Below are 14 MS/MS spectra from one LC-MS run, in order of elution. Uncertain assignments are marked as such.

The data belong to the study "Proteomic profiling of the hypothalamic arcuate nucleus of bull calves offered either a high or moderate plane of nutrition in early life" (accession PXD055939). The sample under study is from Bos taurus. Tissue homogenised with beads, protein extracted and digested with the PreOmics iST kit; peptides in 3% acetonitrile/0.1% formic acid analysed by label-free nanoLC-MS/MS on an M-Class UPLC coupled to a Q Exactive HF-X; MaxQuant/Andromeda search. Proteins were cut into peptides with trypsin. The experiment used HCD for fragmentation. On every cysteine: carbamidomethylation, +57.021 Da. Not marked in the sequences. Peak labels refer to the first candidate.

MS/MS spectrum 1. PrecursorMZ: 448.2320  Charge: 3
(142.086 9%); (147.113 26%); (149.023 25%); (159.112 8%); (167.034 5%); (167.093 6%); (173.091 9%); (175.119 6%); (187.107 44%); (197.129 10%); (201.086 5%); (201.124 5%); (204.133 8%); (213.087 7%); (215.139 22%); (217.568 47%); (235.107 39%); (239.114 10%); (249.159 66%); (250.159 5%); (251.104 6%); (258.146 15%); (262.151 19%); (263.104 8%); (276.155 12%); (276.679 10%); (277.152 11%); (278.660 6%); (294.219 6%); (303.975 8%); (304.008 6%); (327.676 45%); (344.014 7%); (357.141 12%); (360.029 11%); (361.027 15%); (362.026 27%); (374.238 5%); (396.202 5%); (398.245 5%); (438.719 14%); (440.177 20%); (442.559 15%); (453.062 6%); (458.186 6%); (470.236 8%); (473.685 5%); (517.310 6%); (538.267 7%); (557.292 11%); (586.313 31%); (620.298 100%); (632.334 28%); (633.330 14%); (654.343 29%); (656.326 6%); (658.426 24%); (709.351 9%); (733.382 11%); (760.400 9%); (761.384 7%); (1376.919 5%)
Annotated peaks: no assignments
Possible identities: no peptide assigned
Precursor neutral mass: 1341.674 Da

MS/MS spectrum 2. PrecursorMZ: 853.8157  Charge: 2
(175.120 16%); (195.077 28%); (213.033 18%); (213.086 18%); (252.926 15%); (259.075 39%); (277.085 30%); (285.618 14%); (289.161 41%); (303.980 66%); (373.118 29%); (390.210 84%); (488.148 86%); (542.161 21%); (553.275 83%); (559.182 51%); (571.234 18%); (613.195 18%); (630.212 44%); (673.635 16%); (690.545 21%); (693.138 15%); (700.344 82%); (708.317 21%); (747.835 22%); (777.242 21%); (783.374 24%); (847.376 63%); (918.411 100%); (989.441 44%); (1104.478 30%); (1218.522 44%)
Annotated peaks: no assignments
Possible identities: not identified
Precursor neutral mass: 1705.617 Da

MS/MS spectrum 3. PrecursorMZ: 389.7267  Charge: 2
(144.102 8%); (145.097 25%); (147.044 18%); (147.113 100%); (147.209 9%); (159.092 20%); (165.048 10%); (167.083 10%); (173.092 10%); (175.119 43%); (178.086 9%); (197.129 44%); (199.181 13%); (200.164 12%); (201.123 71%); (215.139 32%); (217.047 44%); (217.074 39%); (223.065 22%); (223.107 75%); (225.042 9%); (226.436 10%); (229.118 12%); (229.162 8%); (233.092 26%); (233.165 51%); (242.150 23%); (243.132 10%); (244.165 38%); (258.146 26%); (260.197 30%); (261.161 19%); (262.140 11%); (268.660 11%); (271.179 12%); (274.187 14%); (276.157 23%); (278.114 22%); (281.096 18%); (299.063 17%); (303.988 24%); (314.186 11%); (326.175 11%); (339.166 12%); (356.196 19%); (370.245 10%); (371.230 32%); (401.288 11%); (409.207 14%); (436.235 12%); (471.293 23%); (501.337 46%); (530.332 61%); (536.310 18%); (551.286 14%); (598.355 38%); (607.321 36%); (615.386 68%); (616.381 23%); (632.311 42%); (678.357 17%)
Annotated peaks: no assignments
Possible identities: unknown
Precursor neutral mass: 777.439 Da

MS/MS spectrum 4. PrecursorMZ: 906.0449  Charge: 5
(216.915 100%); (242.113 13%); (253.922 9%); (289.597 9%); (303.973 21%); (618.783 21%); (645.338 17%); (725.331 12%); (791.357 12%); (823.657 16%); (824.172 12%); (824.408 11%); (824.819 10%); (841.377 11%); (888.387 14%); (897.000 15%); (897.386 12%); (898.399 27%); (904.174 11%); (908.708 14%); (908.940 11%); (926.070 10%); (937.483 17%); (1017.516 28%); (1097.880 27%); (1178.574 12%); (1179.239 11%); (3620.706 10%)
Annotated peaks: no assignments
Possible identities: no reliable match
Precursor neutral mass: 4525.188 Da

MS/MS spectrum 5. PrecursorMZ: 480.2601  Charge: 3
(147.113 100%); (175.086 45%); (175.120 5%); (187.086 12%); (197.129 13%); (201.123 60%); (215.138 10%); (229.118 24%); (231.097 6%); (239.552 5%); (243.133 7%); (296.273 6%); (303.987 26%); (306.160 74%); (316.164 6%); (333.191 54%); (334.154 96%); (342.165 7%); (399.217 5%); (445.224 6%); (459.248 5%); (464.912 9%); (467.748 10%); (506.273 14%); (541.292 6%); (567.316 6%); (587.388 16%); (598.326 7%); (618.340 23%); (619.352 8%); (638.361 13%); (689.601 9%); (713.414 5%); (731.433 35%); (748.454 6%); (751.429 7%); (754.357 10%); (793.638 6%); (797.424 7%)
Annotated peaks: no assignments
Possible identities: no reliable match
Precursor neutral mass: 1437.758 Da

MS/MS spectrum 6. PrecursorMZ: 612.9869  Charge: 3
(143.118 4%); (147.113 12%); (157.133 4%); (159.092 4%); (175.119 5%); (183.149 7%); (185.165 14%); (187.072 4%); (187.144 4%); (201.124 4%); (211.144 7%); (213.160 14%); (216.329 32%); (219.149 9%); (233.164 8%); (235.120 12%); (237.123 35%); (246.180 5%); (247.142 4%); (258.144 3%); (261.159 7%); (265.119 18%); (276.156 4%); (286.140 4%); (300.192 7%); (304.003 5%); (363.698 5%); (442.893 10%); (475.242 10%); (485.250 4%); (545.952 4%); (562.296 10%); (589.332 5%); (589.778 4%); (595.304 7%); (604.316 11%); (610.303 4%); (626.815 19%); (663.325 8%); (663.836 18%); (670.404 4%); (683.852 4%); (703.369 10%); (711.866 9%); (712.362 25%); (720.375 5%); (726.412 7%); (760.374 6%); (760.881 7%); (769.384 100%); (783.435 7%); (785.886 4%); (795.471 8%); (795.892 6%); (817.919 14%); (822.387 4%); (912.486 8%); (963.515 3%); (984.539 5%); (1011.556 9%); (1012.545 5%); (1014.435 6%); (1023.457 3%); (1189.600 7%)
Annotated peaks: y3 (300.192) | y13^2+ (663.325) | b10^2+ (562.296) | b11^2+ (626.815) | b13^2+ (711.866) | b14^2+ (769.384) | b15^2+ (817.919) | b13-NH3^2+ (703.369) | b14-H2O^2+ (760.374) | b14-NH3^2+ (760.881) | int. IGD (286.140)
Possible identities:
* RELLGRGPEDEIGDPLA	85%
Modified residues: none | Molecular formula: C78H129N23O28 | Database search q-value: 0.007 | Precursor neutral mass: 1835.939 Da

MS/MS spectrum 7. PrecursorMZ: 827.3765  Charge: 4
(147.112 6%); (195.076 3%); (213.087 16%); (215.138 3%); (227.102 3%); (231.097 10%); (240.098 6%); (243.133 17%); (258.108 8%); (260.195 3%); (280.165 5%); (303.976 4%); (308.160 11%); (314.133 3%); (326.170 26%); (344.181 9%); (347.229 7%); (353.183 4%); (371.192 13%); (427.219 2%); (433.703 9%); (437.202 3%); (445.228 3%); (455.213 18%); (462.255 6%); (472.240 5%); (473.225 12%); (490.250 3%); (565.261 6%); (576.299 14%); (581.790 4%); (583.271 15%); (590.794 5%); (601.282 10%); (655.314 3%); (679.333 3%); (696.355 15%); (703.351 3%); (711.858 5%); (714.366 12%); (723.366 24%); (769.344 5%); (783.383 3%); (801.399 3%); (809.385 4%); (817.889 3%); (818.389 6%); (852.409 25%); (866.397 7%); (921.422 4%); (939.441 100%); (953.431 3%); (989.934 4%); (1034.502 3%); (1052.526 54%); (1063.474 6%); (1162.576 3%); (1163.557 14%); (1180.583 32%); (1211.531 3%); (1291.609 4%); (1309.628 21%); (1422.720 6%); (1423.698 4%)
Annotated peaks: no assignments
Possible identities: no confident match
Precursor neutral mass: 3305.477 Da

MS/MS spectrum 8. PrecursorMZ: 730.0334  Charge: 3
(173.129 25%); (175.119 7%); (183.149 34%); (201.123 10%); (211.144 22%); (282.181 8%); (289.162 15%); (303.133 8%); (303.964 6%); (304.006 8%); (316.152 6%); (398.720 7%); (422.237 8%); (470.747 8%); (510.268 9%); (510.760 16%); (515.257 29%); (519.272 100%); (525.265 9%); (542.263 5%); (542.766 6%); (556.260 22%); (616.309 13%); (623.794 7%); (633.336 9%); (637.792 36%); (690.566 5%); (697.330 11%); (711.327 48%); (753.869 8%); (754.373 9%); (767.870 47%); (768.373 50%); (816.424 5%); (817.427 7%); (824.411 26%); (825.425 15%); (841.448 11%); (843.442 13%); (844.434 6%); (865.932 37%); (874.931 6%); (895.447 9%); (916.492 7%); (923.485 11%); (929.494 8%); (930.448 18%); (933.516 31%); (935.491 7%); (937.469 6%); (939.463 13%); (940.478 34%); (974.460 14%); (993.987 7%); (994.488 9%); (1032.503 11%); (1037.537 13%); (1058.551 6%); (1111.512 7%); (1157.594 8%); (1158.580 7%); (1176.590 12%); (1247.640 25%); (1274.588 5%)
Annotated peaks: no assignments
Possible identities: no peptide assigned
Precursor neutral mass: 2187.078 Da

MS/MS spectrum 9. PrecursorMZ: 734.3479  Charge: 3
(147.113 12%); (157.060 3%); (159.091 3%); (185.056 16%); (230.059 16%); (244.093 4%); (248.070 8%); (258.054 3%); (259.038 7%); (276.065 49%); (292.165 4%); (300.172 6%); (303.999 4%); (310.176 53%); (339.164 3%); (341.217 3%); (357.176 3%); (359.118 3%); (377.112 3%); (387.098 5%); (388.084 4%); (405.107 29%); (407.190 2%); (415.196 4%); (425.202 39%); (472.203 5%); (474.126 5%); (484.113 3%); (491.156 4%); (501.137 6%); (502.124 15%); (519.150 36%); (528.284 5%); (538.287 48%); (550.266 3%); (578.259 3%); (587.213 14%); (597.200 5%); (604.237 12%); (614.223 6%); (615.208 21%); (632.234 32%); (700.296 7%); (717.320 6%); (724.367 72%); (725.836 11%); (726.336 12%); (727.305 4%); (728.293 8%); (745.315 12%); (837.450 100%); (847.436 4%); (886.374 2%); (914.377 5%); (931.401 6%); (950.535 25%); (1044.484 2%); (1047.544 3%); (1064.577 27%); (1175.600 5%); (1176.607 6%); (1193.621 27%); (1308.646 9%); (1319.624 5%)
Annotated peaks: no assignments
Possible identities: not identified
Precursor neutral mass: 2200.022 Da

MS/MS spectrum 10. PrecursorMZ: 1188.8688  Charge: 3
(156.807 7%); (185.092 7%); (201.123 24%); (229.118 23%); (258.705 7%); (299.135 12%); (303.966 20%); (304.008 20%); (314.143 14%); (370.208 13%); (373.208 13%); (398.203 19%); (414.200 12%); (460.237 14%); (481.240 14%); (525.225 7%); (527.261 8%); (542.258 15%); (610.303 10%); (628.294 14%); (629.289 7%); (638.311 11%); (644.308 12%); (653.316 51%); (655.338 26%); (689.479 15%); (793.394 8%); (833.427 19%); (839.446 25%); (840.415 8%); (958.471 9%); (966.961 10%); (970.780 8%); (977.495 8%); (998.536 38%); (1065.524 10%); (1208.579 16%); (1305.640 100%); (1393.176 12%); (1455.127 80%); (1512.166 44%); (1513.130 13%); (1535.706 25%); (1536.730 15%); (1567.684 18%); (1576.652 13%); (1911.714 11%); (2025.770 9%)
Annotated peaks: no assignments
Possible identities: unknown
Precursor neutral mass: 3563.585 Da

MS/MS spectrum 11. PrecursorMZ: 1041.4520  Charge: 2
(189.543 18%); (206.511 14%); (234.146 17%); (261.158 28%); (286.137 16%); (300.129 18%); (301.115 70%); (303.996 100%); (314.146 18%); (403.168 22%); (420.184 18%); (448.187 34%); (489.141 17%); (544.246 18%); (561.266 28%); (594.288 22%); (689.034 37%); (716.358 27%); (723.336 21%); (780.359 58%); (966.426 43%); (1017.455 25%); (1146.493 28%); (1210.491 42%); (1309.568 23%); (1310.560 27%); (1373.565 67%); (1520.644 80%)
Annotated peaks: no assignments
Possible identities: none found
Precursor neutral mass: 2080.889 Da

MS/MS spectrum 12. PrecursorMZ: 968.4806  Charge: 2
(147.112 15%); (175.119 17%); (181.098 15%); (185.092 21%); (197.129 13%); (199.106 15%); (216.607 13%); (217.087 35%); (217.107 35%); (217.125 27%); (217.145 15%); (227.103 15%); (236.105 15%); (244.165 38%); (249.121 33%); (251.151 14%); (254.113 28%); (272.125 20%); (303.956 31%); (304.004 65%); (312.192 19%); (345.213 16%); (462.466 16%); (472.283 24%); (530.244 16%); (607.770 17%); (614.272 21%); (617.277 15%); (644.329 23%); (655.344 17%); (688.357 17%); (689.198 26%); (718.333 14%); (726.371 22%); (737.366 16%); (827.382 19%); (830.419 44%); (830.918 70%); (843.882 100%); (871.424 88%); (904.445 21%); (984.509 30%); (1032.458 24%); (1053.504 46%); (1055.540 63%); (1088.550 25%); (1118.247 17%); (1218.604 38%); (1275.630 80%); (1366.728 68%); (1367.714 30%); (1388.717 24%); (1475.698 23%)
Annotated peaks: y1 (147.112) | y2 (244.165) | y3 (345.213) | y5 (655.344) | y6 (726.371) | y9 (1055.540) | y10 (1218.604) | y11 (1275.630) | y12 (1388.717) | y15^2+ (830.419) | b7 (718.333) | a2 (249.121) | int. PSS-H2O (254.113) | int. PSS (272.125) | y15^2+ iso1 (830.918)
Possible identities:
* EFPSSLGYSELAFYTPK	90%
Modified residues: none | Molecular formula: C92H130N18O28 | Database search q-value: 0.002 | Precursor neutral mass: 1934.947 Da

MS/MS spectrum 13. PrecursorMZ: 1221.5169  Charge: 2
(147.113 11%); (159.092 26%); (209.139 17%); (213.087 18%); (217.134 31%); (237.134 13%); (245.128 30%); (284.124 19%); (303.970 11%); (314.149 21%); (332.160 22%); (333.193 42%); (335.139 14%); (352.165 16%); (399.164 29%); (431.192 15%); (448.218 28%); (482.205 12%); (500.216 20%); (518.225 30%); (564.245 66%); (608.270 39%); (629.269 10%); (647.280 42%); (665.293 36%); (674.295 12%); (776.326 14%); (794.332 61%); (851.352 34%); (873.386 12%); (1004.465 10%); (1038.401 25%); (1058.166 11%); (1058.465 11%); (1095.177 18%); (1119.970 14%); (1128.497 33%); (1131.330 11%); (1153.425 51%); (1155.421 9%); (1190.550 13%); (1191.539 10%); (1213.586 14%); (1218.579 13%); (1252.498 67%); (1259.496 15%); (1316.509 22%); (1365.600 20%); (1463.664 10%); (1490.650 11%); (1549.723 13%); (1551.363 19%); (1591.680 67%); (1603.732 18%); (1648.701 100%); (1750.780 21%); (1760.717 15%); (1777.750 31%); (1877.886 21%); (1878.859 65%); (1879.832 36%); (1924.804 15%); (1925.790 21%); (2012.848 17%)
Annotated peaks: no assignments
Possible identities: no confident match
Precursor neutral mass: 2441.019 Da

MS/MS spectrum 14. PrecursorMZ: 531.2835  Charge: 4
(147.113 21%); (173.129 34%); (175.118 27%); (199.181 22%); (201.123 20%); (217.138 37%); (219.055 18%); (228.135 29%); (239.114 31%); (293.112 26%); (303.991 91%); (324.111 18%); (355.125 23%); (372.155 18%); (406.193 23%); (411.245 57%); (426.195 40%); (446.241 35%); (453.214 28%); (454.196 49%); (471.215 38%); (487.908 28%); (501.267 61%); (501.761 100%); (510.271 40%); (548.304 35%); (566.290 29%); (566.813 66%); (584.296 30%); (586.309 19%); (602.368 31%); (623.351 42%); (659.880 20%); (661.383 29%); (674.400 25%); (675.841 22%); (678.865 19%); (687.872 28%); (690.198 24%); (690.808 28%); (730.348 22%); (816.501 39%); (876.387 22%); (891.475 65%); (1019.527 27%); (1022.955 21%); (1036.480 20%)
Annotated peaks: no assignments
Possible identities: unknown
Precursor neutral mass: 2121.105 Da